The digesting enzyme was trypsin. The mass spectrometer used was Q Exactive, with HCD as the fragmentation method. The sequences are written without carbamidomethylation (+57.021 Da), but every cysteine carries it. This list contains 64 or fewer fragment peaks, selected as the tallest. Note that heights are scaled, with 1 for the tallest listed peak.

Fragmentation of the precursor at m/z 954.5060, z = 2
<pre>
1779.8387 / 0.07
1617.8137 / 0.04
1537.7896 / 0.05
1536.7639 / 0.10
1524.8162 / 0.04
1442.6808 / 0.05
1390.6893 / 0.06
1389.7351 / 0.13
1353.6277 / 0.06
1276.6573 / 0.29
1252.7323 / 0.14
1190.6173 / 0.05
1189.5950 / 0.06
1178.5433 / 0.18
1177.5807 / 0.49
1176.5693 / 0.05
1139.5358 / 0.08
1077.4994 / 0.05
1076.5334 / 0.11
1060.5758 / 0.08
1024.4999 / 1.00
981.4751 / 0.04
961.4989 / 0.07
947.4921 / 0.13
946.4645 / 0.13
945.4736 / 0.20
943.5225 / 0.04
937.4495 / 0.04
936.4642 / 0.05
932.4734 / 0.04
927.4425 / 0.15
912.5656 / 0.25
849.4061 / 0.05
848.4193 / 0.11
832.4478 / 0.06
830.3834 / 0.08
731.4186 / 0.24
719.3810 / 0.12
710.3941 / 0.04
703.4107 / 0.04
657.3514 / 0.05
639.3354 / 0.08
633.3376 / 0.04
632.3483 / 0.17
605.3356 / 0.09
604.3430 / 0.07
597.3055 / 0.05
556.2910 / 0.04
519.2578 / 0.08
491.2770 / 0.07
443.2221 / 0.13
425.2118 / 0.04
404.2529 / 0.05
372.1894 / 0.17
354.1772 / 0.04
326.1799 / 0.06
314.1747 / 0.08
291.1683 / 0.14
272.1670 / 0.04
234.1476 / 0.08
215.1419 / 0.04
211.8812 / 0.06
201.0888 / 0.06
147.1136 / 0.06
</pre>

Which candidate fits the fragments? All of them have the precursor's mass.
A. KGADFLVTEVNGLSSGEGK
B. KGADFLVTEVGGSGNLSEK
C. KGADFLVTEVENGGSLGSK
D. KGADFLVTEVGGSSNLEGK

C - KGADFLVTEVENGGSLGSK.

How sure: very strong
Annotated peaks:
- y_12, 1177.5807
- y_13, 1276.6573
- b_7, 731.4186
- p-H2O^2+, 945.4736
- b_4, 372.1894
- b_6, 632.3483
- y_3, 291.1683
- y_10, 947.4921
- y_14, 1389.7351
- y_8, 719.3810
- y_11, 1076.5334
- y_9, 848.4193
- y_15, 1536.7639
- y_7, 605.3356
- b_10, 1060.5758
- b_5, 519.2578
- y_2, 234.1476
- b_9, 961.4989
- y_5, 491.2770
- y_1, 147.1136
- b_11, 1189.5950
- b_8, 832.4478
- y_4, 404.2529
- b_4-H2O, 354.1772
- b_16, 1617.8137